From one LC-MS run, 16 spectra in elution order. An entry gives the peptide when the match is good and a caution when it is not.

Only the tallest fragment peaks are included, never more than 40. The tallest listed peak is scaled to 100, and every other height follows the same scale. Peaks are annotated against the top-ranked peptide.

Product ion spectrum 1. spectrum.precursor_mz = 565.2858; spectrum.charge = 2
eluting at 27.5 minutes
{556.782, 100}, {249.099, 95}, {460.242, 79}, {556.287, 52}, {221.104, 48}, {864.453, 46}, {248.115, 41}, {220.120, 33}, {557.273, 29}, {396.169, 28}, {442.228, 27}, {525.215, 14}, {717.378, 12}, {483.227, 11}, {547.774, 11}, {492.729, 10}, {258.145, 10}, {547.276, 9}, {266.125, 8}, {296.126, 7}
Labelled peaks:
460.242,y4+
717.378,y6+
864.453,y7+
266.125,b2+
258.145,y2-H2O+
442.228,y4-H2O+
248.115,b2-H2O+
249.099,b2-NH3+
396.169,b3-NH3+
525.215,b4-NH3+
483.227,b8-H2O++
556.287,prec-H2O++
556.782,prec-NH3++
Matches:
  QHFEKPSEK [90%]
Formula: C50H76N14O16
Cleavages seen: 3 of 8
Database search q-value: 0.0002
Protein: Small ribosomal subunit protein bS21 (rpsU, Q5LX29)
Position in protein: 34-42
Organism: Ruegeria pomeroyi

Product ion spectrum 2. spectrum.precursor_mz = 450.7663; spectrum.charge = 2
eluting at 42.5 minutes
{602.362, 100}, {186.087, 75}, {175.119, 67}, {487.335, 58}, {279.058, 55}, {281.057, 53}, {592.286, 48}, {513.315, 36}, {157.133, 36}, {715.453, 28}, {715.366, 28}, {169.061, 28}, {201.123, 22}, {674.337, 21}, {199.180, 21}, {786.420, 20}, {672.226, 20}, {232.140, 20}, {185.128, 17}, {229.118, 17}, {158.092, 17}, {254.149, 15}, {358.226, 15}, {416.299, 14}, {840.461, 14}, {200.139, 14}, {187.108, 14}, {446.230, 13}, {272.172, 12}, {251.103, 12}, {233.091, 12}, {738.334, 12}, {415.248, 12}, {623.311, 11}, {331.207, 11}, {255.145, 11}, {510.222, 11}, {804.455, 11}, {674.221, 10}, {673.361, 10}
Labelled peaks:
175.119,y1+
416.299,y3+
487.335,y4+
602.362,y5+
715.453,y6+
358.226,y6++
415.248,y7++
186.087,b2+
169.061,b2-NH3+
158.092,a2+
157.133,internal-AL-CO
185.128,internal-AL
201.123,internal-ID-CO
229.118,internal-ID
Matches:
  ANIDALKR [99%]
Formula: C38H69N13O12
Cleavages seen: 6 of 7
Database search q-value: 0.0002
Protein: S-methyl-5'-thioadenosine phosphorylase (mtaP, Q5LNZ2)
Position in protein: 70-77
Organism: Ruegeria pomeroyi

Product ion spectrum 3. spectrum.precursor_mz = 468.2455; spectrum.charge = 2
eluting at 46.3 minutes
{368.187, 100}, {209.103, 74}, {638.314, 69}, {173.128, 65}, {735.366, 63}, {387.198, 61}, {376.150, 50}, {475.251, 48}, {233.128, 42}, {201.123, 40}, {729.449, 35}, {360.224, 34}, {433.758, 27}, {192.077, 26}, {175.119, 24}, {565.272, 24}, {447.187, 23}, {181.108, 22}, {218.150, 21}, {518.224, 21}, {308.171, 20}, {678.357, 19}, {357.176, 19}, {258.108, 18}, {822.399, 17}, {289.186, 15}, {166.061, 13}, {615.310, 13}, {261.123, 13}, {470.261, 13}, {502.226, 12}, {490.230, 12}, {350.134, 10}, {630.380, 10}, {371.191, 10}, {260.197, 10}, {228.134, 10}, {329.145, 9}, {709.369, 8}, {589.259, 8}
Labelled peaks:
218.150,y2+
289.186,y3+
360.224,y4+
475.251,y5+
638.314,y6+
735.366,y7+
368.187,y7++
822.399,y8+
201.123,b2+
173.128,a2+
233.128,internal-PY-CO
258.108,internal-DAA
261.123,internal-PY
329.145,internal-DAAA
350.134,internal-YDA
376.150,internal-PYD
447.187,internal-PYDA
518.224,internal-PYDAA
589.259,internal-PYDAAA
Matches:
  ISPYDAAAK [99%]
Formula: C42H66N10O14
Cleavages seen: 7 of 8
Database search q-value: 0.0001
Protein: Peptide chain release factor 2 (prfB, Q5LQA8)
Position in protein: 202-210
Organism: Ruegeria pomeroyi

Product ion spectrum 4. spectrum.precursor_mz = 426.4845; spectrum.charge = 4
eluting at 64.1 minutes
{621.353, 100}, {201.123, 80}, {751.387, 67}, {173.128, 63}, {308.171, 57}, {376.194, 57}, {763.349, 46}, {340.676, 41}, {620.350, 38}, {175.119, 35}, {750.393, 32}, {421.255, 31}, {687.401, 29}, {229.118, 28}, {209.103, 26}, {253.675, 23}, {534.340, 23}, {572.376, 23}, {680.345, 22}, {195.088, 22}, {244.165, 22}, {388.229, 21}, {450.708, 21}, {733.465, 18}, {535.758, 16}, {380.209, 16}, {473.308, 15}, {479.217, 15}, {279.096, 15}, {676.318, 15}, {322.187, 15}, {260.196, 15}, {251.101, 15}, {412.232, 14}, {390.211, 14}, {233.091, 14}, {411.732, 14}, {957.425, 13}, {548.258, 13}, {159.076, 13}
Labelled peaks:
175.119,y1+
388.229,y4+
548.258,y5+
676.318,y6+
763.349,y7+
450.708,y8++
957.425,y9+
479.217,y9++
535.758,y10++
308.171,b3+
421.255,b4+
534.340,b5+
322.187,internal-AHL
Matches:
  VAHLIVLGHSQC[Carbamidomethyl]GGVR [99%]
Formula: C73H123N25O20S
Cleavages seen: 11 of 15
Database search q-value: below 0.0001
Protein: Carbonic anhydrase (SPO3715, Q5LM49)
Position in protein: 100-115
Organism: Ruegeria pomeroyi

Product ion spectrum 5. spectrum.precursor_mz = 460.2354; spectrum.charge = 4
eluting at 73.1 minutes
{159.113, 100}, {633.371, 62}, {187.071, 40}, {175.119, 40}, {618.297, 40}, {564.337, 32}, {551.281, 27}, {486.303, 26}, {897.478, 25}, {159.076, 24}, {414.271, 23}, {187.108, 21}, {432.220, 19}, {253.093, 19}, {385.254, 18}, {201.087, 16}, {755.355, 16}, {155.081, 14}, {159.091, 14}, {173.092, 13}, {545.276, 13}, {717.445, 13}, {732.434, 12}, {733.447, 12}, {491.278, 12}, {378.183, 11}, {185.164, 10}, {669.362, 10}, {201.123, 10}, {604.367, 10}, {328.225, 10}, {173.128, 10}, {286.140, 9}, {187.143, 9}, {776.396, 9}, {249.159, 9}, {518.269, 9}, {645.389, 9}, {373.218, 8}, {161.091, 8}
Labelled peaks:
175.119,y1+
432.220,y3+
618.297,y4+
755.355,y5+
378.183,y5++
551.281,y13+++
187.108,b2+
159.113,a2+
159.091,W immonium
Matches:
  SVTSLRPNIDHWQER [90%]
Formula: C79H124N26O25
Cleavages seen: 5 of 14
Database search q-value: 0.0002
Protein: Class II aldolase/adducin N-terminal domain protein (SPO3749, Q5LM15)
Position in protein: 2-16
Organism: Ruegeria pomeroyi

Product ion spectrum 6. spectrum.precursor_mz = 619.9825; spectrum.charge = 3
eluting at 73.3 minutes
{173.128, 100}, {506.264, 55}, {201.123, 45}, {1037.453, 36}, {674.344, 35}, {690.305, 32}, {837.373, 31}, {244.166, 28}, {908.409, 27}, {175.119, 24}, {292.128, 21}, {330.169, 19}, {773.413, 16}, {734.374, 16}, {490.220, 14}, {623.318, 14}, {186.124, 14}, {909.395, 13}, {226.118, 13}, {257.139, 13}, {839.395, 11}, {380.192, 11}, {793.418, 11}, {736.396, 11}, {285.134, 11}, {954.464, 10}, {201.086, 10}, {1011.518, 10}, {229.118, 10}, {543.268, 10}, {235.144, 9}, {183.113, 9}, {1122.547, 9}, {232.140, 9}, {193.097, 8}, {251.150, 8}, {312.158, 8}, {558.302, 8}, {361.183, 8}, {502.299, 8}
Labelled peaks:
502.299,y4+
674.344,y6+
773.413,y7+
1122.547,y10+
623.318,b5+
312.158,b5++
736.396,b6+
793.418,b7+
543.268,b9++
226.118,b2-H2O+
Matches:
  DKLEHLGYEVGDNQLK [90%]
Formula: C81H128N22O28
Cleavages seen: 6 of 15
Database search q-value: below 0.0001
Protein: 2-isopropylmalate synthase (leuA, Q5LWC0)
Position in protein: 343-358
Organism: Ruegeria pomeroyi
Likely also present: SIEAFAEEEGR (2+), giving y1+ 175.119, b2+ 201.123, y2+ 232.140, y3+ 361.183, y6+ 690.305, y7+ 837.373, y8+ 908.409, y9+ 1037.453

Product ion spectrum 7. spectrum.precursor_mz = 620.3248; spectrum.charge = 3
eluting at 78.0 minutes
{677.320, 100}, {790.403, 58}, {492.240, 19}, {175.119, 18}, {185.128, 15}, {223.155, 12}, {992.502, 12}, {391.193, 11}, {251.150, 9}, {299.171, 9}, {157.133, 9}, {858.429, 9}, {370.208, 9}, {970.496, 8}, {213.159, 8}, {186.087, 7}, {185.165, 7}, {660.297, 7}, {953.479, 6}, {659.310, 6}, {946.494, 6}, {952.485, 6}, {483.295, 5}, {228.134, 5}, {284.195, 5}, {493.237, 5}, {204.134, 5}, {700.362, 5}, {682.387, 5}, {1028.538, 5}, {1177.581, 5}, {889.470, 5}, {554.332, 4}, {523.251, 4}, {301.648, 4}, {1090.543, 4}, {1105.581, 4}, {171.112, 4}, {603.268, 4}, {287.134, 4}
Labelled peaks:
175.119,y1+
391.193,y3+
492.240,y4+
677.320,y6+
790.403,y7+
889.470,y8+
946.494,y9+
1090.543,y11+
1177.581,y12+
185.128,b2+
483.295,b5+
554.332,b6+
682.387,b7+
970.496,b11+
287.134,y2-NH3+
603.268,y5-NH3+
301.648,y5-H2O++
659.310,y6-H2O+
660.297,y6-NH3+
952.485,b11-H2O+
157.133,a2+
171.112,internal-LG
185.165,internal-VL-CO
186.087,internal-NA
213.159,internal-VL
228.134,internal-LN
299.171,internal-ALN
370.208,internal-ALNA
Matches:
  LALNAAQSGSGVLGQTSER [99%]
Formula: C76H131N25O29
Cleavages seen: 12 of 18
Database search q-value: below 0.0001
Protein: Peptidoglycan binding-like domain-containing protein (SPO2746, Q5LPV3)
Position in protein: 383-401
Organism: Ruegeria pomeroyi

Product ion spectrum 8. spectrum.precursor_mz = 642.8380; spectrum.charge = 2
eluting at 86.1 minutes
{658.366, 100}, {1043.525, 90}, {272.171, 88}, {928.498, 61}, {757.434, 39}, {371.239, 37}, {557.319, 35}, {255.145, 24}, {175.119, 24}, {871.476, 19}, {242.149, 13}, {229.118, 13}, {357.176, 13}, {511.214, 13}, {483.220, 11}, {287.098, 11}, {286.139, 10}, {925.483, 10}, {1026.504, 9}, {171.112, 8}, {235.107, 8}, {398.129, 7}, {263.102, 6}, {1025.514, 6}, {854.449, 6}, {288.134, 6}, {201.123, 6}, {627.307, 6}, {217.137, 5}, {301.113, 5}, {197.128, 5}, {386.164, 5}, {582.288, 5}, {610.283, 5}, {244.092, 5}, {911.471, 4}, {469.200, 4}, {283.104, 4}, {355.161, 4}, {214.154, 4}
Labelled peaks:
175.119,y1+
272.171,y2+
371.239,y3+
557.319,y4+
658.366,y5+
757.434,y6+
871.476,y7+
928.498,y8+
1043.525,y9+
242.149,b3+
357.176,b4+
627.307,b7+
255.145,y2-NH3+
854.449,y7-NH3+
911.471,y8-NH3+
1025.514,y9-H2O+
1026.504,y9-NH3+
511.214,b6-NH3+
610.283,b7-NH3+
214.154,a3+
171.112,internal-GI
197.128,internal-VP
201.123,internal-VT
229.118,internal-ID
286.139,internal-GID
287.098,internal-DGN
288.134,internal-TW
386.164,internal-DGNV
Matches:
  AGIDGNVTWVPR [99%]
Formula: C57H89N17O17
Cleavages seen: 9 of 11
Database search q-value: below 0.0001
Protein: Sporulation related protein (SPO2925, Q5LPC3)
Position in protein: 56-67
Organism: Ruegeria pomeroyi

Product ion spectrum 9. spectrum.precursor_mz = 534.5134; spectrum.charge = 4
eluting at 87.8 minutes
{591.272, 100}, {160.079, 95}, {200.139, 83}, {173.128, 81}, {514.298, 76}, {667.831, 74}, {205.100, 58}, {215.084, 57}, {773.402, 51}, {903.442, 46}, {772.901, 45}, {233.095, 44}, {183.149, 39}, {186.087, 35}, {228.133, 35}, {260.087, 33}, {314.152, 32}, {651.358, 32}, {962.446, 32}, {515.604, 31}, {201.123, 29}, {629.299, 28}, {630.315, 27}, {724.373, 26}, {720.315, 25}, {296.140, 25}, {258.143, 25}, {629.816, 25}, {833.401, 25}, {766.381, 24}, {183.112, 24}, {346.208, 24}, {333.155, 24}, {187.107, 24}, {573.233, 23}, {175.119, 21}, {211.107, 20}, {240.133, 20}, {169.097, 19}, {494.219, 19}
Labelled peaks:
346.208,y3+
514.298,y5+
651.358,y6+
766.381,y7+
903.442,y8+
667.831,y12++
724.373,y13++
772.901,y14++
515.604,y14+++
233.095,b2+
258.143,y2-NH3+
630.315,y11-H2O++
215.084,b2-H2O+
314.152,b3-H2O+
573.233,b6-H2O+
205.100,a2+
169.097,internal-PA
173.128,internal-TV-CO
183.112,internal-TV-H2O
186.087,internal-GQ
187.107,internal-VS
201.123,internal-TV
240.133,internal-PAA
260.087,internal-SGD
333.155,internal-GQF
773.402,y14++ M+1
Matches:
  MTVSGDPLGQFVHDHPAAQK [90%]
Formula: C93H143N27O29S
Cleavages seen: 9 of 19
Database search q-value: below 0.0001
Protein: Formamidopyrimidine-DNA glycosylase (mutM, Q5LWT9)
Position in protein: 80-99
Organism: Ruegeria pomeroyi

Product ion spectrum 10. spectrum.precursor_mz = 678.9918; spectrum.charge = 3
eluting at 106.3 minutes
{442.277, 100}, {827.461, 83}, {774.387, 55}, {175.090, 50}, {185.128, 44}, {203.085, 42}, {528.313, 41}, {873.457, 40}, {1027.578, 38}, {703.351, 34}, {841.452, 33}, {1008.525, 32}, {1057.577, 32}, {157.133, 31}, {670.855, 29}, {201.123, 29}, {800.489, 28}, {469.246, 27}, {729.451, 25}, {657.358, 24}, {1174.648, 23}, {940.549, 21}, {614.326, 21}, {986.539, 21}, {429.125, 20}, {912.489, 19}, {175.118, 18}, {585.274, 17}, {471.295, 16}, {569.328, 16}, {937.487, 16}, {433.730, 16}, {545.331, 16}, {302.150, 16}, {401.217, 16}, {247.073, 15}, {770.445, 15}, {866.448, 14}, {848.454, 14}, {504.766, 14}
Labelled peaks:
703.351,y7+
774.387,y8+
873.457,y9+
986.539,y10+
1057.577,y11+
203.085,b2+
175.090,a2+
Matches:
  MAMDEAETVALVAGGHTFGK [90%]
Formula: C87H139N23O29S2
Cleavages seen: 6 of 19
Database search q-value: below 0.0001
Protein: Catalase-peroxidase (katG, Q5LLG6)
Position in protein: 252-271
Organism: Ruegeria pomeroyi
Likely also present: IAFSLGLEGPQVK (2+), giving b2+ 185.128, y4+ 471.295, y5+ 528.313, y6+ 657.358, y8+ 827.461, y9+ 940.549, y10+ 1027.578, y11+ 1174.648

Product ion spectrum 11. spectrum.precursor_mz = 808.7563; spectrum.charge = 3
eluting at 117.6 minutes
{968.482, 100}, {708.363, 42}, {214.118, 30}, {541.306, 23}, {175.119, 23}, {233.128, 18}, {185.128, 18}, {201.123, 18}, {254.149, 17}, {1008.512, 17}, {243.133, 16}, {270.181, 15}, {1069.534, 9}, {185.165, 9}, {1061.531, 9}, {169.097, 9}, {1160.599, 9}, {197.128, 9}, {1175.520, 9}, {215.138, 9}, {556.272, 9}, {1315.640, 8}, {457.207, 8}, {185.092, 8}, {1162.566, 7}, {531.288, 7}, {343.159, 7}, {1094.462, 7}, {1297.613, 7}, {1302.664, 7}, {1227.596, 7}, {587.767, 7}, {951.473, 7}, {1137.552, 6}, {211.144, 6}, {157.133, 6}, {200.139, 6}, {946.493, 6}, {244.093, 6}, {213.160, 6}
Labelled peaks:
175.119,y1+
708.363,y6+
968.482,y8+
1069.534,y9+
1227.596,y11+
214.118,b2+
457.207,b5+
556.272,b6+
1297.613,y12-NH3+
1061.531,y21-H2O++
157.133,internal-IA-CO
185.128,internal-IA
185.165,internal-VI-CO
201.123,internal-LS
213.160,internal-VI
244.093,internal-AGD
343.159,internal-AGDV
Matches:
  VNAGDVVIALSASGTTPYPTSFTR [90%]
Formula: C107H170N28O36
Cleavages seen: 8 of 23
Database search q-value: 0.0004
Protein: Glucokinase regulator-related protein (SPO1840, Q5LSC8)
Position in protein: 124-147
Organism: Ruegeria pomeroyi

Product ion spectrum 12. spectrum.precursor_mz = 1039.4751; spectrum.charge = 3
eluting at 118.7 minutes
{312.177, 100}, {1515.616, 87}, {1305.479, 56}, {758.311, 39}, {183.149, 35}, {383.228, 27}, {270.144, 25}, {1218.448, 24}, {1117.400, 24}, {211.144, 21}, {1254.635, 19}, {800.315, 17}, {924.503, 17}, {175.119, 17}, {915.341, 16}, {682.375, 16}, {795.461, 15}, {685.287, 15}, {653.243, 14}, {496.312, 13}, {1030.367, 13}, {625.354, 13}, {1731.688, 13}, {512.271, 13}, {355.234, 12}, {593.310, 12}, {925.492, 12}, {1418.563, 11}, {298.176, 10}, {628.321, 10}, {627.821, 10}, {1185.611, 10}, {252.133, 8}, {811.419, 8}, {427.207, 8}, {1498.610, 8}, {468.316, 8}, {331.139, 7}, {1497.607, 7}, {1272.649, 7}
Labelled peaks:
175.119,y1+
312.177,y2+
427.207,y3+
685.287,y5+
800.315,y6+
915.341,y7+
1030.367,y8+
1117.400,y9+
1218.448,y10+
1305.479,y11+
653.243,y11++
1418.563,y12+
1515.616,y13+
758.311,y13++
1731.688,y15+
211.144,b2+
383.228,b4+
496.312,b5+
625.354,b6+
682.375,b7+
795.461,b8+
924.503,b9+
1185.611,b11+
1272.649,b12+
1497.607,y13-H2O+
1254.635,b12-H2O+
183.149,a2+
355.234,a4+
468.316,a5+
252.133,internal-PTA-H2O
270.144,internal-PTA
298.176,internal-PIS
512.271,internal-PTAIE
1498.610,y13-H2O+ M+1
Matches:
  IPTAIEGLENFSLSEPISTSDDDEEDHR [90%]
  PITAIEGLENFSLSEPISTSDDDEEDHR [10%]
Two adjacent residues could be the other way round.
Formula: C131H202N34O54
Cleavages seen: 22 of 27
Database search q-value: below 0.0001
Protein: Cytoplasmic protein (SPO3566, Q5LMJ7)
Position in protein: 204-231
Organism: Ruegeria pomeroyi

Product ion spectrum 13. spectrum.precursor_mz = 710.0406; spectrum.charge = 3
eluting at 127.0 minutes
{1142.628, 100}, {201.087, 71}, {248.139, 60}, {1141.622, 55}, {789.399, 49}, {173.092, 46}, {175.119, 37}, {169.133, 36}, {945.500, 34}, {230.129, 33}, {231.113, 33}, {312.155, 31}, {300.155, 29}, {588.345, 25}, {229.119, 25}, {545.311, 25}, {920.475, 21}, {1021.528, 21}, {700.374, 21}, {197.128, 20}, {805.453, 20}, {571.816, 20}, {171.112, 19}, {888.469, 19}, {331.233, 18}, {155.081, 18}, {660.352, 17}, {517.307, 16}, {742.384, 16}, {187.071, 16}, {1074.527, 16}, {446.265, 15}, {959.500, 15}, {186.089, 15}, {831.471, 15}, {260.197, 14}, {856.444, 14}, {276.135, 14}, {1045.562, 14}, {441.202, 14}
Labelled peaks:
260.197,y2+
331.233,y3+
446.265,y4+
660.352,y6+
789.399,y7+
888.469,y8+
959.500,y9+
1074.527,y10+
201.087,b2+
173.092,a2+
300.155,internal-IDA
Matches:
  AEIDALKAELDAVEDVDALK [90%]
Formula: C92H154N22O35
Cleavages seen: 9 of 19
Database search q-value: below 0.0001
Protein: WHEP-TRS domain-containing protein (SPO1866, Q5LSA2)
Position in protein: 135-154
Organism: Ruegeria pomeroyi
Likely also present: QFPVDEIAALASR (2+), giving y1+ 175.119, b2+ 276.135, y5+ 517.307, y6+ 588.345, y9+ 945.500, y11+ 1141.622

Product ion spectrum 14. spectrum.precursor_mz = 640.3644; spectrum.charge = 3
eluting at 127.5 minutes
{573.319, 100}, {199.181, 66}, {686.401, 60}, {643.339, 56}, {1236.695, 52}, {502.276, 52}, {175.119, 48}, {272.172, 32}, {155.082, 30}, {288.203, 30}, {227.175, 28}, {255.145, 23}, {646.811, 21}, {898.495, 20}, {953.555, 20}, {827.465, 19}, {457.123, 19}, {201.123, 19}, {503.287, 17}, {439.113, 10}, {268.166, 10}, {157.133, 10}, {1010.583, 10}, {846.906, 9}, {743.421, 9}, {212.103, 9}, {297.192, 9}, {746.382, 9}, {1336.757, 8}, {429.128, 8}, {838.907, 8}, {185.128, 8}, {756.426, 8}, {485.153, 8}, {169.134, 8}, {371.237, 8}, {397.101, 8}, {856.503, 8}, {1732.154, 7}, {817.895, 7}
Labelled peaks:
175.119,y1+
272.172,y2+
371.237,y3+
502.276,y4+
573.319,y5+
686.401,y6+
856.503,y8+
953.555,y9+
1010.583,y10+
255.145,y2-NH3+
155.082,b2-H2O+
212.103,b3-H2O+
157.133,internal-LA-CO
185.128,internal-LA
199.181,internal-LL-CO
227.175,internal-LL
268.166,internal-PGL
Matches:
  ATGPVVIEAAGPGLLAMVPR [90%]
Formula: C86H147N23O24S
Cleavages seen: 9 of 19
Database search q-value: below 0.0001
Protein: Thiamine diphosphokinase (SPO1321, Q5LTU1)
Position in protein: 188-207
Organism: Ruegeria pomeroyi

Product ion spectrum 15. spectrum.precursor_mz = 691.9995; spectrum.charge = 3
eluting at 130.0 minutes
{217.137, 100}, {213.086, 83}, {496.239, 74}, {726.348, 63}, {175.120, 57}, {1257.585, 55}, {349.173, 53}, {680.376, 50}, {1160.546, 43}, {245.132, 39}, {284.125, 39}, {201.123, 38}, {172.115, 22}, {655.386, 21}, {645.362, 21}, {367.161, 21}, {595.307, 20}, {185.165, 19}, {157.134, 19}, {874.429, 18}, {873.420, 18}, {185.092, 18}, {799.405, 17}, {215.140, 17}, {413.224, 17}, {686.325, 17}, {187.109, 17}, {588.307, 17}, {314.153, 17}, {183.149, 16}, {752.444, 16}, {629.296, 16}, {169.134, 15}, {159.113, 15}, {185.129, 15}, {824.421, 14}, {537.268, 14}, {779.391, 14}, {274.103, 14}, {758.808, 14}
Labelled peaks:
349.173,y3+
496.239,y4+
595.307,y5+
726.348,y6+
873.420,y7+
1160.546,y10+
1257.585,y11+
629.296,y11++
245.132,b2+
314.153,b3-H2O+
413.224,b4-H2O+
799.405,b8-H2O+
217.137,a2+
686.325,prec-NH3+++
159.113,internal-SV-CO
185.092,internal-PD-CO
187.109,internal-SV
201.123,internal-IS
213.086,internal-PD
215.140,internal-TL
274.103,internal-GDT
284.125,internal-PDA
874.429,y7+ M+1
Matches:
  MISVGDTLPDATFMVFSDK [90%]
Formula: C92H144N20O30S2
Cleavages seen: 8 of 18
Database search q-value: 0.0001
Protein: Glutathione-dependent peroxiredoxin (SPO3736, Q5LM28)
Position in protein: 1-19
Organism: Ruegeria pomeroyi

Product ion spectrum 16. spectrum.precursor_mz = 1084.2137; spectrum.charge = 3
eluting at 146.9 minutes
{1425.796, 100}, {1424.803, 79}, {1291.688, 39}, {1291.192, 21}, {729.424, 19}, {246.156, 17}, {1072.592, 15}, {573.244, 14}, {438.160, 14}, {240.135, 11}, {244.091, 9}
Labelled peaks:
246.156,y2+
729.424,y7+
1072.592,y10+
1424.803,y14+
573.244,b5+
240.135,internal-PAA
244.091,internal-EN
1425.796,y14+ M+1
Matches:
  EENTVYLNNMEFQLTPAAIETLAVLAEAR [60%]
  anything else [40%]

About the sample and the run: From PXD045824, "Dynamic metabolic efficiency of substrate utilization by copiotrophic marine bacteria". Species listed for the study: Alteromonas macleodii and Ruegeria pomeroyi DSS-3. Experimental condition: strain: DSS-3; material: cells; medium: acetate. Protein cleavage by trypsin. Instrument | Orbitrap Fusion.